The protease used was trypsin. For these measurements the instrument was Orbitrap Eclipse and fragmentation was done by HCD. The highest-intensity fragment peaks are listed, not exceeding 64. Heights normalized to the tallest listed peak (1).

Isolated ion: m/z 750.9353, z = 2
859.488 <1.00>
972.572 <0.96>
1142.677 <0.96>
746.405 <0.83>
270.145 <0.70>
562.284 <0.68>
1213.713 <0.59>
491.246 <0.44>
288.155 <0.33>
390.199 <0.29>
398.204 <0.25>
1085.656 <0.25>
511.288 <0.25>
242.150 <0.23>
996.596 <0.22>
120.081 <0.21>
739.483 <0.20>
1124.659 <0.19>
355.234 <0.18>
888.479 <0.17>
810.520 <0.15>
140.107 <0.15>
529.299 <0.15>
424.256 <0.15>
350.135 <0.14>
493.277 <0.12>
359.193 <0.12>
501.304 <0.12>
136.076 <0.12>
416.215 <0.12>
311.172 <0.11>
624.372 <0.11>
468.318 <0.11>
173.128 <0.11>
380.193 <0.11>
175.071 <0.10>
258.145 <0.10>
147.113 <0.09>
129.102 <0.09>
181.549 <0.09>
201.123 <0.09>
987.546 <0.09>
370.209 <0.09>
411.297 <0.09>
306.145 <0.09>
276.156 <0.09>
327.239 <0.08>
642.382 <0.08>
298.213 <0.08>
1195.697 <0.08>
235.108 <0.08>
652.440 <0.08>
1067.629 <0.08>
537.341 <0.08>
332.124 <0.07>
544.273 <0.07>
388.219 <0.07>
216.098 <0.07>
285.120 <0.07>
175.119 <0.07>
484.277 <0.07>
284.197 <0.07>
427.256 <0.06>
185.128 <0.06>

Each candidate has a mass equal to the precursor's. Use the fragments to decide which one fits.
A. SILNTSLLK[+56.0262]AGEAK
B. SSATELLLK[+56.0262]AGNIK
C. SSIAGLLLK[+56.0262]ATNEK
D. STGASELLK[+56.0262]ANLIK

C. The matched b and y ions number 4 for A, 2 for B, 17 for C and 1 for D.

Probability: 0.90
Annotation: y(7) 859.488 | y(8) 972.572 | y(10) 1142.677 | y(6) 746.405 | b(3)-H2O 270.145 | y(5) 562.284 | y(11) 1213.713 | y(4) 491.246 | b(3) 288.155 | y(3) 390.199 | b(5)-H2O 398.204 | y(9) 1085.656 | b(6)-H2O 511.288 | int IAG 242.150 | y(10)-H2O 1124.659 | int IAGL 355.234 | b(6) 529.299 | b(4) 359.193 | a(6) 501.304 | b(5) 416.215 | b(7)-H2O 624.372 | int SI-CO 173.128 | b(2) 175.071 | y(2)-H2O 258.145 | y(1) 147.113 | y(1)-H2O 129.102 | int SI 201.123 | int LLK[+56.0262] 411.297 | y(2) 276.156 | b(7) 642.382 | int LK[+56.0262] 298.213 | y(11)-H2O 1195.697 | y(5)-H2O 544.273 | a(5) 388.219 | int TN 216.098 | int GLL 284.197 | int IA 185.128